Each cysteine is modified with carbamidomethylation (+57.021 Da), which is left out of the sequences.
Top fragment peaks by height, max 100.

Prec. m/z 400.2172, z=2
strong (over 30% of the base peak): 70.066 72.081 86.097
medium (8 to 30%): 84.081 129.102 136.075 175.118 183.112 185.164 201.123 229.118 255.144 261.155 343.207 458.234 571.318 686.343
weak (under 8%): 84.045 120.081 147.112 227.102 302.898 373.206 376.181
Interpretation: LDIDAPR
Confidence: near certain, 99%
Chemical formula: C34H58N10O12
Theoretical neutral mass: 798.4236 Da
Precursor error: -4.6 ppm
Intensity explained: 61%
From protein: SEC14-like protein 1 (SEC14L1, A0A3Q1LUY5)
Location: 61-67
Protein's organism: Bos taurus
Stretches of unproven order: A5-P6
Assigned peaks: P immonium 70.07 | L/I immonium 86.10 | y1 175.12 | a2 201.12 | b2 229.12 | y2-17 255.14 | y3 343.21 | y4 458.23 | y5 571.32 | y6 686.34

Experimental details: Material from Bos taurus was analysed. Recorded for this sample: strain: TBL20 (BL20 infected with Theileria annulata Hissar); material: extracellular vesicles from culture supernatant; treatment: Theileria annulata infection; time: 12 hours conditioning; medium: RPMI with 20% EV-depleted fetal calf serum; extract: ultracentrifugation EV pellet, tryptic digest. Protein digestion was performed with trypsin. The instrument used was Q Exactive.